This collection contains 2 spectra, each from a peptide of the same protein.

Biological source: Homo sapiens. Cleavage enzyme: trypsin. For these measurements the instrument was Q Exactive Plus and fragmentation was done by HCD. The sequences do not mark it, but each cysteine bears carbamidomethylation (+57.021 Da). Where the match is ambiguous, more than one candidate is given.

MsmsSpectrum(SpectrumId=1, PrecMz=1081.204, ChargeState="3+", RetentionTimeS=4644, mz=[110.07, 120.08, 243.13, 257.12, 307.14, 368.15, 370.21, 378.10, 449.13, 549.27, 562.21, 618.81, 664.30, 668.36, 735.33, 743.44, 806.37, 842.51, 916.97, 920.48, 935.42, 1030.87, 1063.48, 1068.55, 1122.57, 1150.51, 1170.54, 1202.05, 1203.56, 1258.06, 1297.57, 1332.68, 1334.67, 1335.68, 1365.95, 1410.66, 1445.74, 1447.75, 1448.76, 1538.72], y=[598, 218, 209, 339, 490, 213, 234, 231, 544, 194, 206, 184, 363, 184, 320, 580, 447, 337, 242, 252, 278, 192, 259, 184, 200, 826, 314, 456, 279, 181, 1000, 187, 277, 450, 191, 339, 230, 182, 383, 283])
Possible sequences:
1. LELCAVHALNNVLQQQLFSQEAADEICK (prob. 99%)
Identified fragments: 307.14 is y2 | 549.27 is y4 | 664.30 is y5 | 735.33 is y6 | 806.37 is y7 | 935.42 is y8 | 1063.48 is y9 | 1150.51 is y10 | 1297.57 is y11 | 1410.66 is y12 | 1538.72 is y13 | 243.13 is b2 | 1334.67 is b12 | 1447.75 is b13 | 257.12 is internal QQ | 370.21 is internal LQQ | 110.07 is immonium H | 120.08 is immonium F | 1335.68 is b12 iso1

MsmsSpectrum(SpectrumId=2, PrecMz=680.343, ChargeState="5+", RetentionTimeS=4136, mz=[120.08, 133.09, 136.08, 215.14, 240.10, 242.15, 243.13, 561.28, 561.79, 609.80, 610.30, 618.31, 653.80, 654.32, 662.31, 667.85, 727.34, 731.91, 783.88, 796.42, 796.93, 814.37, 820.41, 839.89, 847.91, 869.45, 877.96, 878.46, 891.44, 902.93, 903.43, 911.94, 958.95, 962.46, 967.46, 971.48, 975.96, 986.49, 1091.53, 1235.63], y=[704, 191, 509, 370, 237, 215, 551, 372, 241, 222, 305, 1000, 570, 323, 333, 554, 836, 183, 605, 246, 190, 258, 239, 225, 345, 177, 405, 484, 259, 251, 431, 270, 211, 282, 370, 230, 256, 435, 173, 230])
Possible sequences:
1. LELCAVHALNNVLQQQLFSQEAADEICKR (prob. 99%)
Identified fragments: 820.41 is y6 | 891.44 is y7 | 962.46 is y8 | 1091.53 is y9 | 610.30 is y10++ | 653.80 is y11++ | 727.34 is y12++ | 783.88 is y13++ | 847.91 is y14++ | 911.94 is y15++ | 975.96 is y16++ | 243.13 is b2 | 1235.63 is b11 | 618.31 is b11++ | 667.85 is b12++ | 902.93 is y15-H2O++ | 903.43 is y15-NH3++ | 967.46 is y16-NH3++ | 609.80 is b11-NH3++ | 215.14 is a2 | 242.15 is internal LQ | 120.08 is immonium F

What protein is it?
Josephin-2 (JOSD2, Q8TAC2).

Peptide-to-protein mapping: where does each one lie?
LELCAVHALNNVLQQQLFSQEAADEICK (21-48), LELCAVHALNNVLQQQLFSQEAADEICKR (21-49).

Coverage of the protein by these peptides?
The coverage comes to 29 of 188 residues, or 15%.